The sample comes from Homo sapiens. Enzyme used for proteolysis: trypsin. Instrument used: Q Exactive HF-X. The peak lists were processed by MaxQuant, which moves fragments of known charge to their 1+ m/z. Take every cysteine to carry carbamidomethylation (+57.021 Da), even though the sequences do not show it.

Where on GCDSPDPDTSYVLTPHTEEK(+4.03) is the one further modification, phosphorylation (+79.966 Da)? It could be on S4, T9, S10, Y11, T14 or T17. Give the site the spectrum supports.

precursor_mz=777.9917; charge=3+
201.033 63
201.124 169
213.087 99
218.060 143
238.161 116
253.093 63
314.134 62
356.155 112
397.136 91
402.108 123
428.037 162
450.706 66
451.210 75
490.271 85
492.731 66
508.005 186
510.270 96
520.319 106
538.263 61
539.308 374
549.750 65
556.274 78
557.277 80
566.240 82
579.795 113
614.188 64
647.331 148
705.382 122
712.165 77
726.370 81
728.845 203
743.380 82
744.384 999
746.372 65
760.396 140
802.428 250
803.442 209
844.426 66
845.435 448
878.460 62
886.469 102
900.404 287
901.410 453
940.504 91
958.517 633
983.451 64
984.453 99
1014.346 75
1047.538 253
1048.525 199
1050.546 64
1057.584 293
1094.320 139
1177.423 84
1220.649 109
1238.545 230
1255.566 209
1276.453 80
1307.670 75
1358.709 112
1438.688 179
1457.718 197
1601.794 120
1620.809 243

What is seen for b6 at 712.165 and y14 at 1620.809 fits S4 and does not fit T9. The signal assigned to b6 at 712.165, y11 at 1307.670 and y14 at 1620.809 is compatible with S4 and not with S10. Supporting ion data: b6 at 712.165, y10 at 1220.649 and y14 at 1620.809. Fit: S4, not Y11. GCDS(+79.97)PDPDTSYVLTPHTEEK(+4.03), with S4 as the site.

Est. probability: 99%
Fragment annotation: 218.060 b2, 314.134 internal PDT, 402.108 b4-H3PO4, 510.270 y4, 614.188 b6-H3PO4, 647.331 y5, 712.165 b6, 726.370 y6-H2O, 744.384 y6, 845.435 y7, 940.504 y8-H2O, 958.517 y8, 1014.346 b10-H3PO4, 1057.584 y9, 1094.320 b10-H2O, 1177.423 b11-H3PO4, 1220.649 y10, 1307.670 y11, 1620.809 y14